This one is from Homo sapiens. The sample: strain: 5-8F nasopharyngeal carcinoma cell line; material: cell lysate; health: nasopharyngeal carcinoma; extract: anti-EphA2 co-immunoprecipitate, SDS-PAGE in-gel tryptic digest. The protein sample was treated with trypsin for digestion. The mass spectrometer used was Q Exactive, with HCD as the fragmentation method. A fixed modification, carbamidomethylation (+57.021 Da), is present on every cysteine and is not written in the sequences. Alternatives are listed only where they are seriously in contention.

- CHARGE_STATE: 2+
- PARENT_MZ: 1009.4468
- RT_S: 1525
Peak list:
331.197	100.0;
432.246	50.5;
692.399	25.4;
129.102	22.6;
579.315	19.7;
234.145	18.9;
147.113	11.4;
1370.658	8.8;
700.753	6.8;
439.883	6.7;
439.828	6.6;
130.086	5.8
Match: ENNSGM[+15.9949]NSM[+15.9949]ETVLFTPSK - 0.90
Precursor mass error: +1.1 ppm
Matched intensity: 90%
Bonds covered: 6 of 17
Protein match: Inhibitor of Bruton tyrosine kinase (IBTK, Q9P2D0)
Species: Homo sapiens
Observed mass: 2016.879 Da
Annotated peaks: 331.197 [y3] | 432.246 [y4] | 692.399 [y6] | 129.102 [y1-18] | 579.315 [y5] | 234.145 [y2] | 147.113 [y1] | 130.086 [y1-17]